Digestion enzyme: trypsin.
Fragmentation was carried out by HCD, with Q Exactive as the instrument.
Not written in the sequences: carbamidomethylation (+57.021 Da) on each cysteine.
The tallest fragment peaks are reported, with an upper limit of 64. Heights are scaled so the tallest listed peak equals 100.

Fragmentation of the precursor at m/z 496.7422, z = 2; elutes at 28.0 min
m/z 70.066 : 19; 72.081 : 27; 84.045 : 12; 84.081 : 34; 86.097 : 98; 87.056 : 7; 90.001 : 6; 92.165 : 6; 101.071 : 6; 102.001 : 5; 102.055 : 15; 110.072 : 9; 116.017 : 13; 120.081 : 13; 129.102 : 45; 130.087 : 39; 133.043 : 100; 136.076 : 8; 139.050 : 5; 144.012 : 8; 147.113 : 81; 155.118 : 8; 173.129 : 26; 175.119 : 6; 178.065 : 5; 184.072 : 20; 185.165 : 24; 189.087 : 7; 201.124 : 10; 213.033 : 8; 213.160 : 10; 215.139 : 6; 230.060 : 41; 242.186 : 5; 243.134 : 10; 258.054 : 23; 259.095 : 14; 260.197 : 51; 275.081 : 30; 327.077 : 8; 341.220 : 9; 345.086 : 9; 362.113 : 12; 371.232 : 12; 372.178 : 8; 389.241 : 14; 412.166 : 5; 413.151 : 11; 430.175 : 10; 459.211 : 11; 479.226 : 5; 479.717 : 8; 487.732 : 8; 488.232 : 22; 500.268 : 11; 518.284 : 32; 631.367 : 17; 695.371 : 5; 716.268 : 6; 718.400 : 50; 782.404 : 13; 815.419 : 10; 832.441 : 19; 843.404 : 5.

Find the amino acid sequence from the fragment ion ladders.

For precursor m/z 496.7422 and charge 2+: neutral mass 991.470 Da.

Reading from the C-terminal end, the y series starts at water plus a proton (19.018):
y1 147.113: +128.095 = K
y2 260.197: +113.084 = L/I
y3 389.241: +129.044 = E
y4 518.284: +129.043 = E
y5 631.367: +113.083 = L/I
y6 718.400: +87.033 = S
y7 832.441: +114.041 = N
Delta mass, final y ion to intact peptide (MH+): 160.04 = C(+57.02)

b ladder (N-terminus first), start = proton (1.007):
b2 275.081: +274.074 = maybe C(+57.02) + N; order not shown
b3 362.113: +87.032 = S

Sequence matched: CNSLEEIK (theoretical mass 991.464 Da). The ladders do not distinguish L from I.

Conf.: 99%
Ions assigned:
84.045 → Imm-E-H2O
84.081 → Imm-K-NH3
86.097 → Imm-L/I
87.056 → Imm-N
102.055 → Imm-E
129.102 → y1-H2O
130.087 → y1-NH3
133.043 → a1
147.113 → y1
173.129 → internal SL-CO
201.124 → internal SL
215.139 → internal LE-CO
242.186 → y2-H2O
243.134 → internal LE
258.054 → b2-NH3
259.095 → internal EE
260.197 → y2
275.081 → b2
345.086 → b3-NH3
362.113 → b3
371.232 → y3-H2O
372.178 → internal LEE
389.241 → y3
459.211 → internal SLEE
487.732 → parent-H2O 2+
488.232 → parent-NH3 2+
500.268 → y4-H2O
518.284 → y4
631.367 → y5
718.400 → y6
815.419 → y7-NH3
832.441 → y7